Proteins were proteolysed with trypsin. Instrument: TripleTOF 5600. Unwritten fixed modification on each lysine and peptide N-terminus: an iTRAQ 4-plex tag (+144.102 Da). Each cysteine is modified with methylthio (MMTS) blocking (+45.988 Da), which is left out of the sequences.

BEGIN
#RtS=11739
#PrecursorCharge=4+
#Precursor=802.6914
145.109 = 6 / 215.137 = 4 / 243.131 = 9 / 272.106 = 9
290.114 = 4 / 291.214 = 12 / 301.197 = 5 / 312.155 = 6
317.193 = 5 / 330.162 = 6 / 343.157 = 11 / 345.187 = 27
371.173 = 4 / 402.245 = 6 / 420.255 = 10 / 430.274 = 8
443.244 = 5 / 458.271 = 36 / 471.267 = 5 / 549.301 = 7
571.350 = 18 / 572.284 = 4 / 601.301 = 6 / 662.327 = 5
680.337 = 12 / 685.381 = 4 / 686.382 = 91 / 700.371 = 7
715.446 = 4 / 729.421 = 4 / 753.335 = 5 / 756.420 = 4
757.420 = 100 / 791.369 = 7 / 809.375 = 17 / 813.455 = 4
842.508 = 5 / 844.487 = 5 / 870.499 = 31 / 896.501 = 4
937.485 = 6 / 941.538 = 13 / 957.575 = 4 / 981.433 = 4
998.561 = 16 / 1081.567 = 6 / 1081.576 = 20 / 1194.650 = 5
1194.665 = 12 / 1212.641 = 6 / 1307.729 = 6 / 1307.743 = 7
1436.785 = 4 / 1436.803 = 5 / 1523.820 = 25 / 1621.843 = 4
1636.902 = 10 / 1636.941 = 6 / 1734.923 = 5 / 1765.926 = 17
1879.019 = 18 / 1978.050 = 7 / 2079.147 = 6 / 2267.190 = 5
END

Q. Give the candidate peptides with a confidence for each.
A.
* AEILDAIAGMTVLELSELIKEMEEK [0.99]

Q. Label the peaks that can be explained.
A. whole tag = 145.109 | internal EI-CO = 215.137 | internal EI = 243.131 | internal GMT-H2O = 272.106 | internal GMT = 290.114 | y1 = 291.214 | internal ELS-H2O = 312.155 | a2 = 317.193 | internal ELS = 330.162 | b2 = 345.187 | y2-H2O = 402.245 | y2 = 420.255 | a3 = 430.274 | b3 = 458.271 | y3 = 549.301 | b4 = 571.350 | y4-H2O = 662.327 | y4 = 680.337 | b5 = 686.382 | a6 = 729.421 | b6 = 757.420 | y5-H2O = 791.369 | y5 = 809.375 | a7 = 842.508 | b7 = 870.499 | b8 = 941.538 | b9 = 998.561 | y6 = 1081.576 | y7 = 1194.665 | b11-H2O = 1212.641 | y8 = 1307.743 | y9 = 1436.785 | y10 = 1523.820 | y11 = 1636.902 | y12 = 1765.926 | y13 = 1879.019 | y15 = 2079.147 | y17 = 2267.190

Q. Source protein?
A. Large ribosomal subunit protein bL12 (rplL, B5ELX1), residues 6 to 30.

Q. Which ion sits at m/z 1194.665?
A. m/z: 1194.665 | Ion: y7 | Description: the last 7 residues (IKEMEEK), charge 1+

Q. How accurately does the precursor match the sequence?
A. The m/z calculates to 802.6922, so the error is -0.9 ppm.